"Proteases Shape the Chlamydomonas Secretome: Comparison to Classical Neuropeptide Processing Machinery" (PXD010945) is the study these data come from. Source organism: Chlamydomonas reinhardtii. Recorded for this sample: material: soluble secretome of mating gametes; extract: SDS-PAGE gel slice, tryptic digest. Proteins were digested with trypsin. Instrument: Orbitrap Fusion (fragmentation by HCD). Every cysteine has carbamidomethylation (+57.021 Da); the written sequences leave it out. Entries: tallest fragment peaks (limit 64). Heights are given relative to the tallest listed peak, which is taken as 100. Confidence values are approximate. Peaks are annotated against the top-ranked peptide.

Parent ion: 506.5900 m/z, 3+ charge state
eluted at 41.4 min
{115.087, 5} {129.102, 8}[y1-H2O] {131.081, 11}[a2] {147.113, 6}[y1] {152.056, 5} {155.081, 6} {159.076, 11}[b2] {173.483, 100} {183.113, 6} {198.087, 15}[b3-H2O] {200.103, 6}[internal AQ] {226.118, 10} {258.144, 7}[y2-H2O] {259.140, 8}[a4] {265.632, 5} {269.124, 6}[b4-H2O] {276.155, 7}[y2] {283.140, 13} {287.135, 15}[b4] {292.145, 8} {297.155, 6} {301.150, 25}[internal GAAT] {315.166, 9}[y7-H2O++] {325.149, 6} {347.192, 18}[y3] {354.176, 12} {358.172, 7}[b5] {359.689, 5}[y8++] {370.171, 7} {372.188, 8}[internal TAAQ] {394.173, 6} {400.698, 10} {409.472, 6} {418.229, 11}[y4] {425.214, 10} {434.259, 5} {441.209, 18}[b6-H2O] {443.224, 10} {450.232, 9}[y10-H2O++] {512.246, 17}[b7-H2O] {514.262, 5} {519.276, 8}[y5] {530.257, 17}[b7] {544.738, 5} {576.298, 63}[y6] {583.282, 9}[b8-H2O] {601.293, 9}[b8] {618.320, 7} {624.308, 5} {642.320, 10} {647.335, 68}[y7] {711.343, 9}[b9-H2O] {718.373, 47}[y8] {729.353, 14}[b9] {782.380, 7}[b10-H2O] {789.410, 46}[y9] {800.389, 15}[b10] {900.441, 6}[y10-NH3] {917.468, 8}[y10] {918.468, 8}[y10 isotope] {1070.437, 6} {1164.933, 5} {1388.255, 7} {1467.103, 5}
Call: ASGAATAAQAAAGTAAEK - 0.99
Mods: none
Calculated mass: 1516.7481 Da
Intensity explained: 66%
Bonds covered: 14 of 17
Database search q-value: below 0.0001
Taxon: Chlamydomonas reinhardtii
Order not shown by the fragments: A1-S2, G3-A4, T6-A7